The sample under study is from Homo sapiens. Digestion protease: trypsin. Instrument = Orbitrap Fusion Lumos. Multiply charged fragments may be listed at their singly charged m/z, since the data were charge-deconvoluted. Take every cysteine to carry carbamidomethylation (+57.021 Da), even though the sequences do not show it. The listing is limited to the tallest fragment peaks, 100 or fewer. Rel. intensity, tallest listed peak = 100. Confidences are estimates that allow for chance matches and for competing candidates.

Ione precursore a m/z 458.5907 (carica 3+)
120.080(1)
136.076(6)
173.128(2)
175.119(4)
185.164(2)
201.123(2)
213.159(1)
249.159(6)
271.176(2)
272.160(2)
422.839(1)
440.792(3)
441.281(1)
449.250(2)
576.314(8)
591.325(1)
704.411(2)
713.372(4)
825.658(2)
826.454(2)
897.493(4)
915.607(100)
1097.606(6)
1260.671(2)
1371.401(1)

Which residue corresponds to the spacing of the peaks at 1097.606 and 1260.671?
Observed difference: 163.065. Matching residue: tyrosine (Y). Residue mass: 163.063.

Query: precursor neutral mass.
1372.750 Da, from (m/z − 1.00728) × 3.

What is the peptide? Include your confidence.
LYSLALHPNAFK
Confidence: almost certain, 99%
Alternatives: none in contention

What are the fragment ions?
576.314 y5
1097.606 y10
136.076 immonium Y
249.159 a2
713.372 y6
897.493 y8
272.160 int. SLA
826.454 y7
1260.671 y11
449.250 y8^2+
120.080 immonium F

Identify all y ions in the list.
y5, y6, y7, y8, y10 and y11.

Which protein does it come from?
DNA-dependent protein kinase catalytic subunit (PRKDC, P78527), residues 1063 to 1074.

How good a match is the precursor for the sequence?
Using the theoretical m/z of 458.5907, one obtains an error of 0.0 ppm.